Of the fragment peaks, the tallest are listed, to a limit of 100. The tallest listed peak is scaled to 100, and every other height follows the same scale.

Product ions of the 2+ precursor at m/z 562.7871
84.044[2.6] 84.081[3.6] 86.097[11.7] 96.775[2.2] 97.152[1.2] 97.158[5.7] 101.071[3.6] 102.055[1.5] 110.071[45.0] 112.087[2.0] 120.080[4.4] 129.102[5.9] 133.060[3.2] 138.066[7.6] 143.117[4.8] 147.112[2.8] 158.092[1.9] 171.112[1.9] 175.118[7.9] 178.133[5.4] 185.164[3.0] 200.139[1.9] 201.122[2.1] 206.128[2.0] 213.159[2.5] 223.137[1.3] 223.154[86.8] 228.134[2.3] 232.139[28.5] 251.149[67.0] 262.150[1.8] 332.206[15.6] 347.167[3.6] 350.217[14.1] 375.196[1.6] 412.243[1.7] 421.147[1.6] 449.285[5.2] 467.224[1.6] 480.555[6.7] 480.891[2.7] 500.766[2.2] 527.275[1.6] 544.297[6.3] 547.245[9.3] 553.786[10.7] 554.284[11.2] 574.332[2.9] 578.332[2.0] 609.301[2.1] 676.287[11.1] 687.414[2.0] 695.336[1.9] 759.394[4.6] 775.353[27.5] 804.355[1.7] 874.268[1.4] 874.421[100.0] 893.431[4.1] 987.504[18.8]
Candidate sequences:
1. HIVVEAEDGR 0.99
PTMs: none
Chemical formula: C47H77N15O17
Precursor mass error: -2.3 ppm
Share of listed intensity explained: 82%
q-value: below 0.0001
Precursor neutral mass: 1123.560 Da
Order not fixed by the main ion series: A6-E7
Fragment matches: y8 (874.421); a2 (223.154); b2 (251.149); imm H (110.071); y2 (232.139); y7 (775.353); y9 (987.504); b3-18 (332.206); b3 (350.217); imm L/I (86.097); prec-18^2 13C (554.284); y6 (676.287); prec-18^2 (553.786); y5 (547.245); y1 (175.118); b4 (449.285); b8 (893.431); y3 (347.167); internal IV-28 (185.164); imm E-18 (84.044); internal IV (213.159); b5 (578.332); imm R-17 (112.087); y1-17 (158.092); imm E (102.055)

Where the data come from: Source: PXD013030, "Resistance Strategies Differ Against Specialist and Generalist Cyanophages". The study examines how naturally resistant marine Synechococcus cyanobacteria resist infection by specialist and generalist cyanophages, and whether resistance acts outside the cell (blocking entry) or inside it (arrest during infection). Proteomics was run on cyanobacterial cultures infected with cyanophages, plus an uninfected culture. The protease here was trypsin. Note that the data were acquired on Q Exactive with HCD fragmentation.